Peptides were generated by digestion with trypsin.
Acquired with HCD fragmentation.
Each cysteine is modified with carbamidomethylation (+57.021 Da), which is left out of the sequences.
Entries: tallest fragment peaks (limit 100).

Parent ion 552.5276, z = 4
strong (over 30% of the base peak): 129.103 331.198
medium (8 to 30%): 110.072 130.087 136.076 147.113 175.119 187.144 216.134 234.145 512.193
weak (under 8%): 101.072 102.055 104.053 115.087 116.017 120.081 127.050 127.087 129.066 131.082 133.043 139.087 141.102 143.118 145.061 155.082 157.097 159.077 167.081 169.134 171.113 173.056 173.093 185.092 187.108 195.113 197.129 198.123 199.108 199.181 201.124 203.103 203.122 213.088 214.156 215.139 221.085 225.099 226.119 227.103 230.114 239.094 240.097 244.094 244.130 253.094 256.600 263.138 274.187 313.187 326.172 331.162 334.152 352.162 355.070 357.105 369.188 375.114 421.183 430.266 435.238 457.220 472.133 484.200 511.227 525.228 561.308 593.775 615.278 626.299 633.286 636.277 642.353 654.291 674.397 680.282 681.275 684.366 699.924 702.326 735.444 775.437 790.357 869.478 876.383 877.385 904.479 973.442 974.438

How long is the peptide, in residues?
20 amino acid residues.

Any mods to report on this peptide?
Yes, the peptide is modified: deamidation on N3.

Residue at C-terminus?
That is lysine (K).

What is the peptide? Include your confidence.
- SKN(+0.98)GSDDQDKKVETLMVPSK, probable

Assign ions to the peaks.
101.072 immonium Q | 102.055 immonium E | 104.053 immonium M | 129.103 y1-H2O | 130.087 y1-NH3 | 147.113 y1 | 157.097 y3-H2O++ | 198.123 b2-H2O | 199.108 b2-NH3 | 216.134 b2 | 234.145 y2 | 313.187 y3-H2O | 331.162 b3 | 331.198 y3 | 375.114 N(+0.98)GSD internal | 430.266 y4 | 561.308 y5 | 593.775 b11-H2O++ | 626.299 b17+++ | 674.397 y6 | 775.437 y7 | 904.479 y8